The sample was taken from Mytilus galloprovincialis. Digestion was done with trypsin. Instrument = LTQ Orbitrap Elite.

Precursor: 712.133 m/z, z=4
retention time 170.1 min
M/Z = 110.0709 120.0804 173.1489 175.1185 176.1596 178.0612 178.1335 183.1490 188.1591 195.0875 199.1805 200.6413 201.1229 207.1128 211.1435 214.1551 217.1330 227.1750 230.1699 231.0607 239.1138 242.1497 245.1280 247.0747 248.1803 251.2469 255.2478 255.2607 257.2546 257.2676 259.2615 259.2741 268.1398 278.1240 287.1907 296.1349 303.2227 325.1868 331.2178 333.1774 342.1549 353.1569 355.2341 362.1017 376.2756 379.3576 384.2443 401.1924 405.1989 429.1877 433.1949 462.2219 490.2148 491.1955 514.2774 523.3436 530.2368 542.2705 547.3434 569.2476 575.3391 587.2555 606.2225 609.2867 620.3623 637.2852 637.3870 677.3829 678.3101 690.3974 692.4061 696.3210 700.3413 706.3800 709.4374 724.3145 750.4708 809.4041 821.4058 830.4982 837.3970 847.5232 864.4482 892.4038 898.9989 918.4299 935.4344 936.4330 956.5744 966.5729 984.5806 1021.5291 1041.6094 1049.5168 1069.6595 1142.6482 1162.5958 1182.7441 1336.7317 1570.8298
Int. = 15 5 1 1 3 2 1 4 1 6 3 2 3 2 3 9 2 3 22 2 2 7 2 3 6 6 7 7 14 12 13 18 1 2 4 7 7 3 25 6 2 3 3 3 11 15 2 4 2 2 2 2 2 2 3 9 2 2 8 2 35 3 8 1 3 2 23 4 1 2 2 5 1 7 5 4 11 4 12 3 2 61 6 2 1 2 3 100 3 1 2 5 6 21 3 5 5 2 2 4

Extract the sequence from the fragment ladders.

The precursor appears at m/z 712.133 with charge 4+; its neutral mass is 2844.503 Da.

y series (read from the C-terminus; start 19.018, water plus a proton):
y1 376.2756: +357.2578 = K(+229.16)
y2 523.3436: +147.0680 = F
y3 637.3870: +114.0434 = N
y4 750.4708: +113.0838 = L/I
y5 847.5232: +97.0524 = P
y6 984.5806: +137.0574 = H
y7 1041.6094: +57.0288 = G
y8 1142.6482: +101.0388 = T
y10 1336.7317: +194.0835 = maybe G + H; order not shown
y12 1570.8298: +234.0981 = maybe A + Y, or F + S, or H + P; order not shown
From the final y ion to the full peptide (MH+): 1274.68 = a gap that this step does not resolve

b ladder (N-terminus first), start = proton (1.007):
b1 331.2178: +330.2105 = T with the terminal +229.16
b3 575.3391: +244.1213 = maybe F + P, or L/I + M; order not shown
b4 706.3800: +131.0409 = M
b5 821.4058: +115.0258 = D
b6 936.4330: +115.0272 = D
b7 1049.5168: +113.0838 = L/I
b8 1162.5958: +113.0790 = L/I

Between the cleavages of b 1162.5958 and y 1570.8298, by the precursor mass: 113.09 = L/I

Combined: [+229.1629]-T[244.1213]MDDLLL[234.0981][194.0835]TGHPLNFK[+229.1629]. These steps give only the mass of each gap. L = Leu or Ile.

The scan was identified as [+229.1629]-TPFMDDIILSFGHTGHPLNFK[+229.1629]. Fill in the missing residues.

244.1213: PF, 244.121 by calculation
234.0981: SF, 234.100 by calculation
194.0835: GH, 194.080 by calculation
Total: 2844.504 Da calculated, 2844.503 Da from the precursor.

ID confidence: almost certain, 99%
Identified fragments: 110.0709 immonium H, 120.0804 immonium F, 183.1490 internal PL-CO, 195.0875 internal GH, 199.1805 internal II-CO, 201.1229 internal LS, 211.1435 internal PL, 217.1330 internal PF-CO, 227.1750 internal II, 230.1699 cleaved tag, 231.0607 internal DD, 239.1138 internal HT, 245.1280 internal PF, 247.0747 internal MD, 278.1240 internal GHT-H2O, 296.1349 internal GHT, 303.2227 a1, 325.1868 internal PLN, 331.2178 b1, 342.1549 internal FGH, 353.1569 internal GHTG, 362.1017 internal MDD, 376.2756 y1, 429.1877 internal SFGH, 433.1949 internal HTGH, 491.1955 internal PFMD, 523.3436 y2, 547.3434 a3, 575.3391 b3, 606.2225 internal PFMDD, 620.3623 y3-NH3, 637.3870 y3, 706.3800 b4, 750.4708 y4, 821.4058 b5, 830.4982 y5-NH3, 847.5232 y5, 898.9989 y14^2+, 918.4299 b6-H2O, 936.4330 b6, 984.5806 y6, 1021.5291 a7, 1041.6094 y7, 1049.5168 b7, 1142.6482 y8, 1162.5958 b8, 1336.7317 y10, 1570.8298 y12